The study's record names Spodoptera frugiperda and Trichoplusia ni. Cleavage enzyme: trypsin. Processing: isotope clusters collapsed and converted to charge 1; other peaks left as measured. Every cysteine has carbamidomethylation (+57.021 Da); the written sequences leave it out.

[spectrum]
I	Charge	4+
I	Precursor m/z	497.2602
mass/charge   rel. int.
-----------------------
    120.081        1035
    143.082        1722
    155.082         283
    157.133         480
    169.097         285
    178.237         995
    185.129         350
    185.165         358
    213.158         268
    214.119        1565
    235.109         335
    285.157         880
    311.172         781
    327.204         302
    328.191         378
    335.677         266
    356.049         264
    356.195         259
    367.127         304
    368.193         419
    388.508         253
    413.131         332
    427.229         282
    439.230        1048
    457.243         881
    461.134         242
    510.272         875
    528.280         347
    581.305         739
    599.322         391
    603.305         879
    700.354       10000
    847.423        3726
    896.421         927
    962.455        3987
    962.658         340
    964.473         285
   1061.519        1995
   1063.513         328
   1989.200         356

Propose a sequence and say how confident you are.
AAAAAATAAAALVDFPGAHYR [99%]

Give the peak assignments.
ion	m/z
y5	603.305
y6 +P	700.354
y7 +F	847.423
y8 +D	962.455
y9 +V	1061.519
b2 +AA	143.082
b3 +A	214.119
b4 +A	285.157
b5 +A	356.195
b6 +A	427.229
b7 +T	528.280
b8 +A	599.322
b7-H2O	510.272
b8-H2O	581.305
internal PG	155.082
internal AL-CO	157.133
internal AL	185.129
internal LV-CO	185.165
internal LV	213.158
internal AAAL	327.204
internal LVD	328.191
imm(F)	120.081

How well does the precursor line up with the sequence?
Taking 497.2603 as the calculated m/z, the error equals -0.1 ppm.

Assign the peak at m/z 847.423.
It is y7 at m/z 847.423: the last 7 residues (FPGAHYR), charge 1+.